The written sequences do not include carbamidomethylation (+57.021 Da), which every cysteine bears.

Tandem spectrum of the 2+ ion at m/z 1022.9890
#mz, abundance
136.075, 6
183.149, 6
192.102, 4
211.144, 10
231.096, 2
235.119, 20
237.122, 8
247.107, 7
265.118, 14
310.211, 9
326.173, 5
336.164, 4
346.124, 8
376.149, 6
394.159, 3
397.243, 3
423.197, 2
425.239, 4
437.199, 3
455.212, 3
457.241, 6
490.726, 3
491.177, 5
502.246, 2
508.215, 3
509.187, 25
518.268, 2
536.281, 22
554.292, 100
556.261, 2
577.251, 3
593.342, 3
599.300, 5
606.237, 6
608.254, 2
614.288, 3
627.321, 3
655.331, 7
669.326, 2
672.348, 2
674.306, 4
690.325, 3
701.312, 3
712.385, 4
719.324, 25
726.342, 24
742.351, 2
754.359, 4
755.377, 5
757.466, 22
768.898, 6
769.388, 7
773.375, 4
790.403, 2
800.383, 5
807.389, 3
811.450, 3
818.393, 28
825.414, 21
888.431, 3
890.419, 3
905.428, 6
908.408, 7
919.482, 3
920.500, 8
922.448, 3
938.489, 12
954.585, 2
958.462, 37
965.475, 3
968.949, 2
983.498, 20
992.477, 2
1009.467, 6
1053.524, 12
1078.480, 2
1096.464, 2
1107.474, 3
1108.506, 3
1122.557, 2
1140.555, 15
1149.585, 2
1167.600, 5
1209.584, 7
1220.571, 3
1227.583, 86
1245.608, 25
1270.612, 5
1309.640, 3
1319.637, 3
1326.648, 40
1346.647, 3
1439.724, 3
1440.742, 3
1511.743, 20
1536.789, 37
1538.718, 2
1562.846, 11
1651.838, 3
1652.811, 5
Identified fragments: 457.241 (y4), 554.292 (y5 +P), 669.326 (y6 +D), 726.342 (y7 +G), 825.414 (y8 +V), 938.489 (y9 +I), 1053.524 (y10 +D), 1140.555 (y11 +S), 1227.583 (y12 +S), 614.288 (y12++), 1326.648 (y13 +V), 1439.724 (y14 +I), 1536.789 (y15 +P), 768.898 (y15++), 1651.838 (y16 +D), 265.118 (b2 +YT), 394.159 (b3 +E), 509.187 (b4 +D), 606.237 (b5 +P), 719.324 (b6 +I), 818.393 (b7 +V), 905.428 (b8 +S), 1107.474 (b10 +SD), 1220.571 (b11 +I), 1319.637 (b12 +V), 536.281 (y5-H2O), 807.389 (y8-H2O), 920.500 (y9-H2O), 518.268 (y10-H2O++), 1122.557 (y11-H2O), 1209.584 (y12-H2O), 247.107 (b2-H2O), 376.149 (b3-H2O), 491.177 (b4-H2O), 701.312 (b6-H2O), 800.383 (b7-H2O), 237.122 (a2), 790.403 (a7), 183.149 (PI-CO internal), 211.144 (PI internal), 231.096 (TE internal), 235.119 (PH internal), 310.211 (PIV internal), 326.173 (DPI internal), 336.164 (PHT internal), 346.124 (TED internal), 397.243 (PIVS internal), 423.197 (PHTS internal), 425.239 (DPIV internal), 455.212 (EDPI internal), 599.300 (PIVSSD internal), 136.075 (imm. Y)
Leading candidate: YTEDPIVSSDIVGDPHTSI
How sure: 0.99
Modifications: none | Elemental formula: C89H137N21O34 | Calculated monoisotopic mass: 2043.9637 Da | Matched intensity: 70% | Cleavage: one end was not made by the enzyme | Stretches of unproven order: Y1-T2, H16-I19

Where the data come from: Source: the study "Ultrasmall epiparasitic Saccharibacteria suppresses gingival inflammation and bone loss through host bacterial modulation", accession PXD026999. Sampled organism(s): Schaalia odontolytica. Experimental condition: material: cell wall; medium: brain heart infusion (BHI) broth; time: 24 h growth; extract: mutanolysin-released cell wall proteins. Enzyme used for proteolysis: trypsin. Spectrometer: Orbitrap Fusion.